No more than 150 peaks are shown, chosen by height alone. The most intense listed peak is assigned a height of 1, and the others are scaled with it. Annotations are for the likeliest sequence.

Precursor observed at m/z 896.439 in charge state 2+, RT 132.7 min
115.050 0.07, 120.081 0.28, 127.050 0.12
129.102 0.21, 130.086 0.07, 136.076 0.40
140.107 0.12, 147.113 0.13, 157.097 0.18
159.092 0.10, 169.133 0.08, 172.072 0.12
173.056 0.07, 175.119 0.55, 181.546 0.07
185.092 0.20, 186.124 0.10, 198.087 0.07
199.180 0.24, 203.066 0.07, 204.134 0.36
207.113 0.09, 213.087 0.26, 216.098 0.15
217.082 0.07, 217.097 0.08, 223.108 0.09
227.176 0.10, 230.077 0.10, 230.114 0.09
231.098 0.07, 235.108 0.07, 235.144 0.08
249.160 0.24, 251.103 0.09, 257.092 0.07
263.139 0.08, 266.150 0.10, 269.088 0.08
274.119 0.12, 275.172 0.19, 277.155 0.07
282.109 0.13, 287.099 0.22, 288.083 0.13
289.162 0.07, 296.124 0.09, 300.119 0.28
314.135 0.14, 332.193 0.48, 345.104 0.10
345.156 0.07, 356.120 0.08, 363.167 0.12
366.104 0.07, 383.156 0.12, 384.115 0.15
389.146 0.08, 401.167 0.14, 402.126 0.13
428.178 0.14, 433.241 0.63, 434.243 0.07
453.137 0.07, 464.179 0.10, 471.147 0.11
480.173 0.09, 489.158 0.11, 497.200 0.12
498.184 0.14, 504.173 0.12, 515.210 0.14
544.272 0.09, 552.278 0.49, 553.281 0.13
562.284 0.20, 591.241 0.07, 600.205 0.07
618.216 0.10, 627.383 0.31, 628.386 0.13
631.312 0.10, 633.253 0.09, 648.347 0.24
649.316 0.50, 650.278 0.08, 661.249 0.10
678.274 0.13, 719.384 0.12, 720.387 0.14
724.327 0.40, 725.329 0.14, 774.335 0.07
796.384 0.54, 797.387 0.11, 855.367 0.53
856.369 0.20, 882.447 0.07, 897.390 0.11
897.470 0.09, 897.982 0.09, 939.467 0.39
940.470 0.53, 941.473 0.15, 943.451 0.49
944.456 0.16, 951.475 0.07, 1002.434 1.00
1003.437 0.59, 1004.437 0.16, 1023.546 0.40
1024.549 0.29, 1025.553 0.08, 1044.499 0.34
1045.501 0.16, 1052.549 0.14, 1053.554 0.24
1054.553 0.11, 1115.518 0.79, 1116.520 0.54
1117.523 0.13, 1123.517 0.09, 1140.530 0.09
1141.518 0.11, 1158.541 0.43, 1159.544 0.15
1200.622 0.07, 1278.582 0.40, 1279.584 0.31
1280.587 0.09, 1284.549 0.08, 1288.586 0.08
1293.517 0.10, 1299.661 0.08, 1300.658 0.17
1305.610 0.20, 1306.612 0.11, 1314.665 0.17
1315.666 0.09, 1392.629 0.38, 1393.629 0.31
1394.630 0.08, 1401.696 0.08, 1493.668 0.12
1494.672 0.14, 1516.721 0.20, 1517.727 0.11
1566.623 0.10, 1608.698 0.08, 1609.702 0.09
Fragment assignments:
- 120.081: F immonium
- 136.076: Y immonium
- 175.119: y1+
- 249.160: a2+
- 277.155: b2+
- 552.278: y4+
- 553.281: y4+ 13C
- 649.316: y12-NH3++
- 720.387: y6+
- 940.470: y8+
- 941.473: y8+ 13C
- 1053.554: y9+
- 1054.553: y9+ 13C
- 1200.622: y10+
- 1314.665: y12+
- 1315.666: y12+ 13C
- 1401.696: y13+
Match: YLNSGGFIGYAPYVN(+0.98)R, 50%
Neutral mass: 1790.863 Da

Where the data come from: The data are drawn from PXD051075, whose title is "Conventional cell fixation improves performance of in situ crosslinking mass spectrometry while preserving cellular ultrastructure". Species in the dataset: Escherichia coli and Homo sapiens. Cleavage enzyme: trypsin. The spectra come from Orbitrap Eclipse, and fragmentation was by HCD.